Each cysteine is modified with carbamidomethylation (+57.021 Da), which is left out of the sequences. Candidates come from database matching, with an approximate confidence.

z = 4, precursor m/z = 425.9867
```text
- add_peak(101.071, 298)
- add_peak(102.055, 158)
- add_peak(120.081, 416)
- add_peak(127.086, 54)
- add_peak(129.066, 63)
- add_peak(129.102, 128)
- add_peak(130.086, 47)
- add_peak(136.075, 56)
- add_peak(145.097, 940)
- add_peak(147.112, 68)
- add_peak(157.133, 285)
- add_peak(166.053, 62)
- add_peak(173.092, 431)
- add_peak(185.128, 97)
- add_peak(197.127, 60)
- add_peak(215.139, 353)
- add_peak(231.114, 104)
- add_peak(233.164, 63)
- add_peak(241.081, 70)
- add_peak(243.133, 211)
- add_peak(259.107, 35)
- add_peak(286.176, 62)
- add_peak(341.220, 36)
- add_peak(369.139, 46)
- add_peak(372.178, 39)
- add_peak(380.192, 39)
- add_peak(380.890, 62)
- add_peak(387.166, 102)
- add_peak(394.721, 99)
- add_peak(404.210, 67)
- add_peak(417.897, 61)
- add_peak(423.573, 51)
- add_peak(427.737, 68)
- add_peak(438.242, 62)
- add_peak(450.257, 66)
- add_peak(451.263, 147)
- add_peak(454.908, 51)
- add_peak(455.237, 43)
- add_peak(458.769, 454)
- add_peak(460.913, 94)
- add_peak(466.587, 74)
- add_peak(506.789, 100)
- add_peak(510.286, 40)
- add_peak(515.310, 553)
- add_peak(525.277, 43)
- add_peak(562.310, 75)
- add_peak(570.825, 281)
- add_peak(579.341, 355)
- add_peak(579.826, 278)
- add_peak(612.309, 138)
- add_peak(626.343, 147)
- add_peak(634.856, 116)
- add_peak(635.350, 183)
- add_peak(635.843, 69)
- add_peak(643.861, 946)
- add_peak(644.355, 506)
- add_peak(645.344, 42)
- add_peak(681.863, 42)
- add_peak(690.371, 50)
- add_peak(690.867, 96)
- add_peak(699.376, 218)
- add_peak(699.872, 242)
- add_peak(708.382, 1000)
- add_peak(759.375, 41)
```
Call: TALEEQLSRLQREK
Est. probability: 0.99
Monoisotopic mass: 1699.9217 Da | Error: -2.3 ppm | Intensity explained: 67% | Backbone bonds with an ion: 7 of 13 | Precursor neutral mass: 1699.918 Da | Residues the ladder does not order: T1-A2, S8-E13
Assignments: 101.071 imm(Q), 102.055 imm(E), 129.102 y(1)-H2O, 130.086 y(1)-NH3, 145.097 a(2), 147.112 y(1), 157.133 internal AL-CO, 173.092 b(2), 185.128 internal AL, 215.139 internal LE-CO, 243.133 internal LE, 286.176 b(3), 372.178 internal LEE, 450.257 y(7)-NH3²⁺, 458.769 y(7)²⁺, 510.286 y(12)³⁺, 515.310 y(8)²⁺, 562.310 b(10)-H2O²⁺, 570.825 y(9)-NH3²⁺, 579.341 y(9)²⁺, 626.343 b(11)-H2O²⁺, 634.856 y(10)-H2O²⁺, 643.861 y(10)²⁺, 699.376 y(11)-H2O²⁺, 699.872 y(11)-NH3²⁺, 708.382 y(11)²⁺

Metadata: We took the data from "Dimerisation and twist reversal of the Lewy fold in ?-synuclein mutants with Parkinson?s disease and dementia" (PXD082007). Organism: Homo sapiens. Proteolysis was carried out with trypsin. Fragment ions were generated by HCD.